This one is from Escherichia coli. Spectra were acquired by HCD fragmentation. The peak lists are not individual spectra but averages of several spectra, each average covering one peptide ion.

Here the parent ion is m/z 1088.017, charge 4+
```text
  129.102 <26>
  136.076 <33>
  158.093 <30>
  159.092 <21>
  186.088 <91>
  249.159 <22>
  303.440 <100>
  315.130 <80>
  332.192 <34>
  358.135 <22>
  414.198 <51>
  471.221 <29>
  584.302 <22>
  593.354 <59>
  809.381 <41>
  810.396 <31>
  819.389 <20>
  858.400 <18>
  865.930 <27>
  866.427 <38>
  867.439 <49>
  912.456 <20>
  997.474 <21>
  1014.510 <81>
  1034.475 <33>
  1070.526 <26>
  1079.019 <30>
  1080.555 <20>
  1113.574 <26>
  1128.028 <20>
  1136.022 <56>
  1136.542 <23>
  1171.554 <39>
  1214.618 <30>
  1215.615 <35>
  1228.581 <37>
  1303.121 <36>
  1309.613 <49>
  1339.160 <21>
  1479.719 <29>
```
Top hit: NAEVWAAGLKYDAN(+0.98)NIYLATTYSETQN(+0.98)MTVFGNNHIANK
Posterior probability: 60%
Next best: NAEVWAAGLKYDANN(+0.98)IYLATTYSETQN(+0.98)MTVFGNNHIANK (confidence 30%)
Peak annotations for the leading candidate: 129.102 is y1-H2O, 136.076 is imm. Y, 158.093 is a2, 159.092 is imm. W, 186.088 is b2, 315.130 is b3, 332.192 is y3, 414.198 is b4, 866.427 is b16++, 867.439 is y8, 912.456 is b9, 997.474 is y9-NH3, 1014.510 is y9, 1113.574 is y10, 1136.022 is y20++, 1136.542 is y20++ isotope, 1171.554 is y21++, 1214.618 is y11, 1215.615 is y11 isotope, 1309.613 is y23++